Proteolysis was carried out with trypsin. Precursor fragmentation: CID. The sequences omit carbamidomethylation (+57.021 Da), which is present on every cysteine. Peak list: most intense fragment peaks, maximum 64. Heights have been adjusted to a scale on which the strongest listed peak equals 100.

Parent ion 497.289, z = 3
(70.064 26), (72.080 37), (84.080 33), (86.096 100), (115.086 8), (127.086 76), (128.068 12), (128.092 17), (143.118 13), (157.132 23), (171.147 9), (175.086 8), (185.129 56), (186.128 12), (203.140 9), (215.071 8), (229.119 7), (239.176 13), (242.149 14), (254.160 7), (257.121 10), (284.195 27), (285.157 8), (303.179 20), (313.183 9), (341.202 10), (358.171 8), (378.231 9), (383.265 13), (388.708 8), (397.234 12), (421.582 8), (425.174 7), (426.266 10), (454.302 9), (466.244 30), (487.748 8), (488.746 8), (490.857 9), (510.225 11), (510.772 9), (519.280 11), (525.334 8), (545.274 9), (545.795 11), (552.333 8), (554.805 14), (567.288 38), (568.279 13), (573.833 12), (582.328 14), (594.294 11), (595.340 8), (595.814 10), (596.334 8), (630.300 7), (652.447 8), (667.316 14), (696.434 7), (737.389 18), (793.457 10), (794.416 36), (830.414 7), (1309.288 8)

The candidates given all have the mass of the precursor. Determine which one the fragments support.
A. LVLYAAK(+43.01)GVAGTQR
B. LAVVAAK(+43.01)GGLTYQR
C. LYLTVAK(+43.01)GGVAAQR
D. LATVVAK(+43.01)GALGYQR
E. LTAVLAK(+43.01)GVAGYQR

B fits best. Ion matches (b and y): 1 for A, 11 for B, 1 for C, 3 for D and 3 for E.

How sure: probable, 90%
Fragment assignments: 86.096 (immonium L/I), 185.129 (b2), 567.288 (y4), 72.080 (immonium V), 794.416 (y7), 466.244 (y3), 284.195 (b3), 157.132 (a2), 303.179 (y2), 737.389 (y6), 242.149 (internal VAA), 383.265 (b4), 397.234 (b9-NH3++), 545.795 (y10-NH3++), 793.457 (b9-NH3), 454.302 (b5), 388.708 (y7-H2O++), 525.334 (b6), 696.434 (b7)